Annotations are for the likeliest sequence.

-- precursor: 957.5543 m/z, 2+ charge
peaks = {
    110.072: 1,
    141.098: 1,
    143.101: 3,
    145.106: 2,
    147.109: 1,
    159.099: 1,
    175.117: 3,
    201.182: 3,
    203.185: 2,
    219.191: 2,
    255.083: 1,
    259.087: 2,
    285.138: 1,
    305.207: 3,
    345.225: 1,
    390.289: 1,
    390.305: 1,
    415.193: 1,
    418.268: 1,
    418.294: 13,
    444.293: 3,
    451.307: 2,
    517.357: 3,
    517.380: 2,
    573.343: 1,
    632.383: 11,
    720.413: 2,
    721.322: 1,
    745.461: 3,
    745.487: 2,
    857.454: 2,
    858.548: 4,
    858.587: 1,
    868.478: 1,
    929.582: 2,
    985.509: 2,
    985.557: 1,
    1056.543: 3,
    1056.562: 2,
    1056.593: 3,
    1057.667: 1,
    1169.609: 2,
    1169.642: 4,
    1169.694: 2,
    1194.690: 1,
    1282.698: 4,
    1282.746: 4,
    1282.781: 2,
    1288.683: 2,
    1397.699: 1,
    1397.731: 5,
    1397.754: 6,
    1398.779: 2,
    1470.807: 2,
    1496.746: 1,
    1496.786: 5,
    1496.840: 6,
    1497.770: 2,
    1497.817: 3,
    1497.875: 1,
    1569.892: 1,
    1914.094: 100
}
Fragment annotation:
418.294  b1
632.383  b3
1496.840  y13
1397.754  y12
1282.746  y11
1169.642  y10
858.548  b5
444.293  y4
175.117  y1
517.357  b2
985.509  y8
857.454  y7
929.582  b6
745.487  b4
1056.562  y9
1470.807  b10
720.413  y6
390.305  a1
1057.667  b7
345.225  y3
1569.892  b11
573.343  y5
110.072  immonium H
Match: (+304.21)-LVDILAQHFEVVAR
Match probability: 99%
Elemental formula: C81[13C]7H144N23[15N]O23
Precursor mass error: -5.3 ppm
Explained intensity: 30%
Cleavages seen: 12 of 13
From protein: Adenylosuccinate synthetase, chloroplastic (PURA, A0A444ZJY2)
Protein's organism: Arachis hypogaea
Measured neutral mass: 1913.094 Da

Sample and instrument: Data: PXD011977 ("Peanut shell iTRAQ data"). The sample under study is from Arachis hypogaea. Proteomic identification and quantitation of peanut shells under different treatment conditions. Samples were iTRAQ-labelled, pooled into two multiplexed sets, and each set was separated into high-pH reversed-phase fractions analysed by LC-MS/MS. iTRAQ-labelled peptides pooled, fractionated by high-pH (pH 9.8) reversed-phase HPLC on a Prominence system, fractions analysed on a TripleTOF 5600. The sample: run type: fraction series; material: shell; extract: high-pH reversed-phase peptide fraction; itraq channels: mixed treatment conditions. The digest was prepared with trypsin. Run on TripleTOF 5600.